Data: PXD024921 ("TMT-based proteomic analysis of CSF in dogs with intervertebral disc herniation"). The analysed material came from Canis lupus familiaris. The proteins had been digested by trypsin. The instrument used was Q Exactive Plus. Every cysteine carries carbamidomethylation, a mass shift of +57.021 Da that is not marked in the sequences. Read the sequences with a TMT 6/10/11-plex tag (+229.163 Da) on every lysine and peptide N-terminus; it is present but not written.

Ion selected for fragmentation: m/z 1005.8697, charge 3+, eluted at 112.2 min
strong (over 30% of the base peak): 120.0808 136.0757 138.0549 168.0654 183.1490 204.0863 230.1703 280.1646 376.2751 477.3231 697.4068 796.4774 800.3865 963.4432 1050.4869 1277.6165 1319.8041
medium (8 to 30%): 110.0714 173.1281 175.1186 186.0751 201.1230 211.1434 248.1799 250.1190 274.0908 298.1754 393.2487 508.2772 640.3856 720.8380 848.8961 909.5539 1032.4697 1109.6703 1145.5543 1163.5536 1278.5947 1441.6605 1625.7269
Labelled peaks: 376.2751 = y1 +K | 477.3231 = y2 +T | 640.3856 = y3 +Y | 697.4068 = y4 +G | 796.4774 = y5 +V | 909.5539 = y6 +L | 1109.6703 = y8 +SL | 1319.8041 = y10 +PL | 508.2772 = b2 +FM | 800.3865 = b4 +YE | 963.4432 = b5 +Y | 1050.4869 = b6 +S | 1163.5536 = b7 +I | 1277.6165 = b8 +N | 1625.7269 = b11 +YGQ | 1032.4697 = b6-H2O | 1145.5543 = b7-H2O | 173.1281 = int SI-CO | 183.1490 = int PL-CO | 201.1230 = int SI | 211.1434 = int PL | 280.1646 = int PLS-H2O | 298.1754 = int PLS | 120.0808 = immonium F | 136.0757 = immonium Y | 230.1703 = cleaved tag
ID: FMYEYSINYGQAPLSLLVGYTK 0.99
PTMs: only the fixed ones; Calculated mass: 3014.5869 Da; Precursor error: +0.1 ppm; Matched intensity: 71%; Bonds covered: 15 of 21; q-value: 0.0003; Protein: Vitamin D-binding protein (GC, A0A8P0TJY2); Residues: 176-197; Order not fixed by the main ion series: F1-M2, Y3-E4, Y9-Q11, P13-L14, S15-L16